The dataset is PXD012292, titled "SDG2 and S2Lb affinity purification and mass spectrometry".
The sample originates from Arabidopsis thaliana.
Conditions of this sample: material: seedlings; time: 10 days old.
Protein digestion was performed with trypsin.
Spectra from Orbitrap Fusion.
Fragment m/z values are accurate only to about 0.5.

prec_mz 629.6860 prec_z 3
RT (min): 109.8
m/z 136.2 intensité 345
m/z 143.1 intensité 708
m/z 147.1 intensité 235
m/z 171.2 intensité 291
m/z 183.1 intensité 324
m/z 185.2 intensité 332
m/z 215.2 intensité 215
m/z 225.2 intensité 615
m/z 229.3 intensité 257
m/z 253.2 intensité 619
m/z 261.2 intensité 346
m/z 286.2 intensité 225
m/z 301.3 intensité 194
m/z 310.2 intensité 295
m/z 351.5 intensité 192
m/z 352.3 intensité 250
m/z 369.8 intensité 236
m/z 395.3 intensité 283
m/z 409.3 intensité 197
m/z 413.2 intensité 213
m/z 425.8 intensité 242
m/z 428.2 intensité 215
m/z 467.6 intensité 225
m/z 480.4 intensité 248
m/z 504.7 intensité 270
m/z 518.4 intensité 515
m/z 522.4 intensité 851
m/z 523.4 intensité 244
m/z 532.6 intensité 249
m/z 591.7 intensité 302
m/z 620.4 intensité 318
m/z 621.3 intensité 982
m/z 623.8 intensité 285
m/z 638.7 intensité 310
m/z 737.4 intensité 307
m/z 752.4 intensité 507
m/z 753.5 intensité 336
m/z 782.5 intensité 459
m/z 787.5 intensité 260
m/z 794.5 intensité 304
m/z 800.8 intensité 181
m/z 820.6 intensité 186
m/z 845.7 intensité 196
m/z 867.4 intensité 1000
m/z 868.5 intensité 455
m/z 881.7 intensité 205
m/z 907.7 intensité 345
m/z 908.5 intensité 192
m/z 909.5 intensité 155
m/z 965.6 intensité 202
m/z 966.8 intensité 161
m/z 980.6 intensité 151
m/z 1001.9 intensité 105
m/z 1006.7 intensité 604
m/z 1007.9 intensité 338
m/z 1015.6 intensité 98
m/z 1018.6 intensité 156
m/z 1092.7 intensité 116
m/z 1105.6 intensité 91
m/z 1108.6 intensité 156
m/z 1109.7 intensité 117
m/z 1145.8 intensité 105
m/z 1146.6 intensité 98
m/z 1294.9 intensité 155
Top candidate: GIPLVLSVGALDMVNFGGK
Estimated probability: 99%
Modifications: none | Chemical formula: C86H143N21O24S | Theoretical neutral mass: 1886.0336 Da | Precursor error: +1.4 ppm | Intensity explained: 37% | Bonds covered: 10 of 18 | Measured neutral mass: 1886.036 Da | Residues the ladder does not order: G1-I2, P3-V5, L6-V8, G9-A10, N15-F16
Peaks accounted for: 867.4 y8, 621.3 y6, 522.4 y5, 143.1 a2, 752.4 y7, 868.5 y8 M+1, 261.2 y3, 907.7 b10, 171.2 b2, 623.8 precursor-H2O(3+), 480.4 b5, 523.4 y5 M+1, 147.1 y1, 908.5 b10 M+1, 1108.6 y11, 980.6 y9, 1109.7 y11 M+1